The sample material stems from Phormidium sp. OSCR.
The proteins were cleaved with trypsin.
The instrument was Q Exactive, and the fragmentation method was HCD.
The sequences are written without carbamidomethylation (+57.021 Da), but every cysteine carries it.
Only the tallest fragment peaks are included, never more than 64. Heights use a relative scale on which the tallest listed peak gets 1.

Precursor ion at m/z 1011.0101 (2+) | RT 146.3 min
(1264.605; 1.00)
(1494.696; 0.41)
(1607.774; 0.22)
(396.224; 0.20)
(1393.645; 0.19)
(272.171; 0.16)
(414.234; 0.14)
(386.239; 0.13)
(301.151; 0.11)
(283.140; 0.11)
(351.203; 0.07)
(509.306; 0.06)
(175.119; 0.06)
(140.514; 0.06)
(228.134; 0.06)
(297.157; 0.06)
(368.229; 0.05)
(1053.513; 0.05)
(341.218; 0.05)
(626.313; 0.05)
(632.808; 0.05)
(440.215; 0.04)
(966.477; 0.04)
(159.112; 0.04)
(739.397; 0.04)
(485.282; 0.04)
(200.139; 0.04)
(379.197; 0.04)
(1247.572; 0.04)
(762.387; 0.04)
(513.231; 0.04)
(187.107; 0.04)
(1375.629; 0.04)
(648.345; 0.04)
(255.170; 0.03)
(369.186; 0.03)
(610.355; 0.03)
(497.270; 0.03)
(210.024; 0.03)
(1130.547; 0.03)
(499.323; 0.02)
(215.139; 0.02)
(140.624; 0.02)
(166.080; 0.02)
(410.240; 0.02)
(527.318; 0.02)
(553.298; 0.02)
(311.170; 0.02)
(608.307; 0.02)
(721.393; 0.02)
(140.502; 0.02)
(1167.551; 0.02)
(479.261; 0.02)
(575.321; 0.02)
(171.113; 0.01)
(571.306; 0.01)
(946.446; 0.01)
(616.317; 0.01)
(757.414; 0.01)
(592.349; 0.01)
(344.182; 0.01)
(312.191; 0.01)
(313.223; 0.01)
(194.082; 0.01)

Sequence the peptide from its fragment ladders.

The 2+ precursor at m/z 1011.0101 corresponds to a neutral mass of 2020.006 Da.

y ladder, read from the C-terminal end, beginning with water plus a proton (19.018):
y1 175.119: +156.101 = R
y2 272.171: +97.052 = P
y4 485.282: +213.111 = a gap consistent with G + R, or N + V
y5 648.345: +163.063 = Y
y6 762.387: +114.042 = N
y8 966.477: +204.090 = a gap consistent with F + G
y9 1053.513: +87.036 = S
y10 1167.551: +114.038 = N
y11 1264.605: +97.054 = P
y12 1393.645: +129.040 = E
y13 1494.696: +101.051 = T
y14 1607.774: +113.078 = L/I
Remaining mass between the last y ion and MH+: 413.24 = unidentified residues

With a proton (1.007) as the starting point, the b ladder from the N-terminus reads:
b2 187.107: +186.100 = a gap consistent with S + V
b? 301.151: +114.044 = maybe N, or G + G
b? 414.234: +113.083 = L/I
b? 527.318: +113.084 = L/I
b? 757.414: +230.096 = a gap consistent with E + T, or M + V

What the steps support is <186.100><114.044>LLTEPNS<204.090>NY<213.111>PR; they leave the rest open. Mass does not tell L from I, so L stands for either.

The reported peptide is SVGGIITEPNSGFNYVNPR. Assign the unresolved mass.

186.100: SV, 186.100 by calculation
114.044: GG, 114.043 by calculation
204.090: GF, 204.090 by calculation
213.111: VN, 213.111 by calculation
Its calculated mass is 2020.001 Da, and the precursor gives 2020.006.

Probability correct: 99%
Peak labels: 159.112: a2 | 171.113: int GI | 175.119: y1 | 187.107: b2 | 215.139: int IT | 228.134: int GGI | 272.171: y2 | 283.140: b4-H2O | 301.151: b4 | 311.170: int VNP | 341.218: int GGII | 344.182: int ITE | 369.186: y3-NH3 | 386.239: a5 | 396.224: b5-H2O | 414.234: b5 | 485.282: y4 | 499.323: a6 | 509.306: b6-H2O | 527.318: b6 | 610.355: b7-H2O | 632.808: y11++ | 648.345: y5 | 739.397: b8-H2O | 757.414: b8 | 762.387: y6 | 966.477: y8 | 1053.513: y9 | 1167.551: y10 | 1247.572: y11-NH3 | 1264.605: y11 | 1375.629: y12-H2O | 1393.645: y12 | 1494.696: y13 | 1607.774: y14